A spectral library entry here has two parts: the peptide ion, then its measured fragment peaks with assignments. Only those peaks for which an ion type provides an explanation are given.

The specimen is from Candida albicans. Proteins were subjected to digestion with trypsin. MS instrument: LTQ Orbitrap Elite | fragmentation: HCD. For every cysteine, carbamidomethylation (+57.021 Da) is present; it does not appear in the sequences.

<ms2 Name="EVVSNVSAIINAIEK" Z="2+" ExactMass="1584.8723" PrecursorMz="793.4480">
<m_z>102.06 129.10 130.09 147.11 169.10 186.09 187.11 199.18 200.14 201.12 202.08 211.11 227.18 228.13 229.12 254.15 258.15 272.16 276.16 283.14 299.17 301.15 310.18 328.19 389.24 397.21 460.28 511.25 512.24 574.32 610.32 687.41 800.50 871.53 958.56 1057.64 1171.68 1258.71</m_z>
<intensity>21 29 14 28 8 13 13 13 8 100 17 16 15 12 84 8 12 8 12 11 16 21 18 10 8 8 11 13 7 20 9 27 12 18 71 12 12 27</intensity>
<label>"a1" "y1-H2O" "y1-NH3" "y1" "int(VS-H2O)" "int(NA)" "int(VS)" "int(II-CO)" "int(IN-CO)" "a2" "int(SN)" "b2-H2O" "int(II)" "int(IN)" "b2" "int(SAI-H2O)" "y2-H2O" "int(SAI)" "y2" "int(VSN-H2O)" "int(INA)" "int(VSN)" "b3-H2O" "b3" "y3" "b4-H2O" "y4" "b5-H2O" "b5-NH3" "y5" "b6-H2O" "y6" "y7" "y8" "y9" "y10" "y11" "y12"</label>
</ms2>
Confidence: near certain, 99%